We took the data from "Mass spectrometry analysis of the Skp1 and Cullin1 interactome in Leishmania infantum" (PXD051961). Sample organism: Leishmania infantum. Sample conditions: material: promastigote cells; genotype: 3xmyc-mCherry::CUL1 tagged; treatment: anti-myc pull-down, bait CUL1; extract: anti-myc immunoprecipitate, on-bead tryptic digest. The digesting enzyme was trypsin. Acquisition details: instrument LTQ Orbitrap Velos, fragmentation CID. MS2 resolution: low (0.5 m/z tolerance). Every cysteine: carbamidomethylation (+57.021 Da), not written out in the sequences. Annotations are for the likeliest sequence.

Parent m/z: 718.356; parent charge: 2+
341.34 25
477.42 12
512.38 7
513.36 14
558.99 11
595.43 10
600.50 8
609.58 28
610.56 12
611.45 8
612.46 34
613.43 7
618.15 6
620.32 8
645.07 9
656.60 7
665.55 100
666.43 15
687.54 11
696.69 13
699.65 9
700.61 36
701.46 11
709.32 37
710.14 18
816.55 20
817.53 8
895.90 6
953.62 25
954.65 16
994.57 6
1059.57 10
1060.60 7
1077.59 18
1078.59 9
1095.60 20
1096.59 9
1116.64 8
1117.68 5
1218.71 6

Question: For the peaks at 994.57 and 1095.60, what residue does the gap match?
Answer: The spacing of 101.03 matches threonine (T), whose residue mass is 101.05.

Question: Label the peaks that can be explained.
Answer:
m/z 341.34: y3+
m/z 656.60: y6+
m/z 816.55: y7+
m/z 953.62: y8+
m/z 477.42: y8++
m/z 1116.64: y9+
m/z 558.99: y9++
m/z 609.58: y10++
m/z 645.07: y11++
m/z 620.32: b5+
m/z 994.57: b8+
m/z 1095.60: b9+
m/z 600.50: y10-H2O++
m/z 1077.59: b9-H2O+
m/z 709.32: precursor-H2O++
m/z 817.53: y7+ isotope
m/z 954.65: y8+ isotope
m/z 1078.59: b9-H2O+ isotope
m/z 1096.59: b9+ isotope
m/z 1117.68: y9+ isotope

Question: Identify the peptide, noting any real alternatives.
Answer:
- FATYHCLTTPPK, secure

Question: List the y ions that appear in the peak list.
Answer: y3, y6, y7, y8, y9, y10 and y11.